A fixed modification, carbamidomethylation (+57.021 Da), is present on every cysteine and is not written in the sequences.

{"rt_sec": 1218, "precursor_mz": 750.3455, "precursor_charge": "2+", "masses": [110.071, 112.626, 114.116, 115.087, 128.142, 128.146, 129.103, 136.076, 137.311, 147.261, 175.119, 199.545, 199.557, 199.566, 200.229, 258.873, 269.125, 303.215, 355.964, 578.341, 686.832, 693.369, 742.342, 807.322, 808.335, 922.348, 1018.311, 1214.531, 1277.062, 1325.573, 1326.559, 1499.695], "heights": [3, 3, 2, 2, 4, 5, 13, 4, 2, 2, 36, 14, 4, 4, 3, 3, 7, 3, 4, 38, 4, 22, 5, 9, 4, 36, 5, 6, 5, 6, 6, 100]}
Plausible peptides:
  ERYENDDFQKR (confident)
PTMs: none; Formula: C63H94N20O23; Explained intensity: 74%; Backbone bonds with an ion: 5 of 10; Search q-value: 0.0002; Protein's organism: Schistosoma mansoni
Marked peaks:
  175.119 y(1) +R
  303.215 y(2) +K
  578.341 y(4) +FQ
  693.369 y(5) +D
  1214.531 y(9)
  807.322 b(6)
  922.348 b(7) +D
  1325.573 b(10) +FQK
  269.125 b(2)-NH3
  1499.695 parent
  136.076 imm. Y

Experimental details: The material is from Schistosoma mansoni. Experimental condition: material: esophageal fragment; time: adult, 45 days after mouse infection. The proteins were cleaved with trypsin.